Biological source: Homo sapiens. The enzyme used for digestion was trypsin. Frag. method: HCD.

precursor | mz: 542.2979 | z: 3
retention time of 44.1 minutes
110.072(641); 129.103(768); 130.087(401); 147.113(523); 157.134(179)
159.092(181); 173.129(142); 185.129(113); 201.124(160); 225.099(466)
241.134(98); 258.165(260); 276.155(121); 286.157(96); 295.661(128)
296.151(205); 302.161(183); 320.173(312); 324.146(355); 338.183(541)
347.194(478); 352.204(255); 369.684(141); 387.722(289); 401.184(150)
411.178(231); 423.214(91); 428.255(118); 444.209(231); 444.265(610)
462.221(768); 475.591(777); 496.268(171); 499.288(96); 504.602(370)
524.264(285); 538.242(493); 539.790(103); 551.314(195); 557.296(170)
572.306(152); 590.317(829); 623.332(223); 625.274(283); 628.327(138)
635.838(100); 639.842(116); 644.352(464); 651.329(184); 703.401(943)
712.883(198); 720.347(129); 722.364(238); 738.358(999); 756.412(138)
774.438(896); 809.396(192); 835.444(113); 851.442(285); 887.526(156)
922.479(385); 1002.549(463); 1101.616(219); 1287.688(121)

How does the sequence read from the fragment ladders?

Precursor m/z = 542.2979, charge = 3+, neutral mass = 1623.872 Da.

The y-ion series, read from the C-terminus, with a start of 19.018 (water plus a proton):
y1 147.113: +128.095 = K
y2 276.155: +129.042 = E
y3 347.194: +71.039 = A
y4 462.221: +115.027 = D
y5 590.317: +128.096 = K
y6 703.401: +113.084 = L/I
y7 774.438: +71.037 = A
y8 887.526: +113.088 = L/I
y9 1002.549: +115.023 = D
y10 1101.616: +99.067 = V
y11 1287.688: +186.072 = W
Mass difference, last y ion to MH+: 337.19 = a gap (residues unknown)

b series | from N-terminus | start H+ (1.007):
b2 201.124: +200.117 = a gap that fits L/I + S, or T + V (order open)
b3 338.183: +137.059 = H
b4 524.264: +186.081 = W
b5 623.332: +99.068 = V
b6 738.358: +115.026 = D
b7 851.442: +113.084 = L/I
b8 922.479: +71.037 = A

Sequence with mass gaps: [gap 200.117]HWVDLALKDAEK. Any L could be I.

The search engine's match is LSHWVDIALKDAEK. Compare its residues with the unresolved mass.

200.117 = LS (calculated 200.116)
Peptide mass: 1623.862 Da (calculated).

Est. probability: 0.99
Explained peaks: Imm-H 110.072, y1-H2O+ 129.103, y1-NH3+ 130.087, y1+ 147.113, internal-IA-CO 157.134, Imm-W 159.092, a2+ 173.129, internal-IA 185.129, b2+ 201.124, internal-SH 225.099, y2+ 276.155, internal-WV 286.157, y5++ 295.661, internal-HW-CO 296.151, b3-H2O+ 320.173, internal-HW 324.146, b3+ 338.183, y3+ 347.194, y6++ 352.204, b6++ 369.684, y7++ 387.722, internal-WVD 401.184, internal-SHW 411.178, internal-HWV 423.214, internal-ALKD 428.255, y4-H2O+ 444.209, y8++ 444.265, y4+ 462.221, y12+++ 475.591, a4+ 496.268, y13+++ 504.602, b4+ 524.264, internal-HWVD 538.242, y10++ 551.314, y5-H2O+ 572.306, y5+ 590.317, b5+ 623.332, y11-NH3++ 635.838, b11++ 639.842, y11++ 644.352, y6+ 703.401, y12++ 712.883, b6-H2O+ 720.347, b6+ 738.358, y7+ 774.438, b7+ 851.442, y8+ 887.526, b8+ 922.479, y9+ 1002.549, y10+ 1101.616, y11+ 1287.688